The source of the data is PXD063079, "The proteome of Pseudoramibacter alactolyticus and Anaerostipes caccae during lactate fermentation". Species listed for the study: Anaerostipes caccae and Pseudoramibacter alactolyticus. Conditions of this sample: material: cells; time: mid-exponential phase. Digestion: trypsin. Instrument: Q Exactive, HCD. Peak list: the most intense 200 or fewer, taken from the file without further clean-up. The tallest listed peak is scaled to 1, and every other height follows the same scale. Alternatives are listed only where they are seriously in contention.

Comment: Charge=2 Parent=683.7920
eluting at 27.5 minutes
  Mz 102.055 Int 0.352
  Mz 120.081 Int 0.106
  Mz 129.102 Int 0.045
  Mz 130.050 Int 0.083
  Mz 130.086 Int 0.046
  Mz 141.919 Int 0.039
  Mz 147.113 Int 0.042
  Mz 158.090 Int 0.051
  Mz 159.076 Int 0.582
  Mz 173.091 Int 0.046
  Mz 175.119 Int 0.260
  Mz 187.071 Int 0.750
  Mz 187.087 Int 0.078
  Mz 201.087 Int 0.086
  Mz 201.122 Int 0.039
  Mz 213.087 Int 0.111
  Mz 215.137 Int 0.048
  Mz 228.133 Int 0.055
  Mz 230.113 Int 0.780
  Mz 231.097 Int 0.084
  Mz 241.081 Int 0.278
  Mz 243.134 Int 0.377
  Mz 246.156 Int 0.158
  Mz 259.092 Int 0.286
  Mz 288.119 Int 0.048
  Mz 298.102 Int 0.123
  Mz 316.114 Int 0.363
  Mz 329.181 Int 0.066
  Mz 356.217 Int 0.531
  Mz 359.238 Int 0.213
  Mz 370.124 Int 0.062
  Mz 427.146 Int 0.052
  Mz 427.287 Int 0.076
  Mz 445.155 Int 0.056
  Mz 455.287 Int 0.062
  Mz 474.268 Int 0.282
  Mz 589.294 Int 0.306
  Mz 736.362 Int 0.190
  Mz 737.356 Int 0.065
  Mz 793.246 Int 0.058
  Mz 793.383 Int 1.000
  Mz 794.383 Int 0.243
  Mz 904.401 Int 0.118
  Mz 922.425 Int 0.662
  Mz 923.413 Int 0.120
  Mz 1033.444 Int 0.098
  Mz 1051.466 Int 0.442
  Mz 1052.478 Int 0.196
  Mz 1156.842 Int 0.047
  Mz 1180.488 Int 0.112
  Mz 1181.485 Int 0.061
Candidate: DAEEEGFDDIAR
Confidence: 0.99
PTMs: none
Chemical formula: C56H83N15O25
Theoretical neutral mass: 1365.5685 Da
Matched intensity: 67%
Backbone bonds with an ion: 10 of 11
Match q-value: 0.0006
Organism: Pseudoramibacter alactolyticus
Order not fixed by the main ion series: D1-A2
Fragment matches:
* 793.383 = y7
* 187.071 = b2
* 922.425 = y8
* 159.076 = a2
* 1051.466 = y9
* 316.114 = b3
* 102.055 = Imm-E
* 589.294 = y5
* 259.092 = internal EE
* 474.268 = y4
* 241.081 = internal EE-H2O
* 175.119 = y1
* 794.383 = y7 13C
* 359.238 = y3
* 736.362 = y6
* 246.156 = y2
* 298.102 = b3-H2O
* 120.081 = Imm-F
* 201.087 = internal AE
* 231.097 = internal EE-CO
* 445.155 = b4
* 427.146 = b4-H2O
* 158.090 = y1-NH3
* 288.119 = a3
* 173.091 = internal AE-CO